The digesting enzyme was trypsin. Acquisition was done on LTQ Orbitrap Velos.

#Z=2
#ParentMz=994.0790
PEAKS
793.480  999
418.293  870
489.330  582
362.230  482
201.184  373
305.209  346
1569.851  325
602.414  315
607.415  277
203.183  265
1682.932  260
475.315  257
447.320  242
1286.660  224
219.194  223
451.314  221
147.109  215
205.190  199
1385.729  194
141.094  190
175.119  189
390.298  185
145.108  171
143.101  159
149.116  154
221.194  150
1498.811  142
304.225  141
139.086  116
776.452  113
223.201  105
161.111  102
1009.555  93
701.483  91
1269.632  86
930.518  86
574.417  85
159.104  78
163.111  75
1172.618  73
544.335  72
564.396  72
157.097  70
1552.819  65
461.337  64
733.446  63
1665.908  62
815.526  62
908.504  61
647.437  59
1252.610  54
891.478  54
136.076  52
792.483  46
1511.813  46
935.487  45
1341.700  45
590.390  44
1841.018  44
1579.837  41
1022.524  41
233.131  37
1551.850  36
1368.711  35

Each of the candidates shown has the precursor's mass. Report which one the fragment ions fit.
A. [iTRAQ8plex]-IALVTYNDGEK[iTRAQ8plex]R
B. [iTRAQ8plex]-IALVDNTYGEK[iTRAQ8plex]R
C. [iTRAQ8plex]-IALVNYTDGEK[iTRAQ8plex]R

Candidate C, [iTRAQ8plex]-IALVNYTDGEK[iTRAQ8plex]R.

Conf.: firm
Ion assignments: 136.076 is imm(Y), 175.119 is y1, 305.209 is cleaved tag, 390.298 is a1, 418.293 is b1, 461.337 is a2, 489.330 is b2, 574.417 is a3, 590.390 is y2-NH3, 602.414 is b3, 607.415 is y2, 701.483 is b4, 776.452 is y4-NH3, 793.480 is y4, 815.526 is b5, 891.478 is y5-NH3, 908.504 is y5, 1009.555 is y6, 1172.618 is y7, 1269.632 is y8-NH3, 1286.660 is y8, 1368.711 is y9-NH3, 1385.729 is y9, 1498.811 is y10, 1551.850 is y11-H2O, 1552.819 is y11-NH3, 1569.851 is y11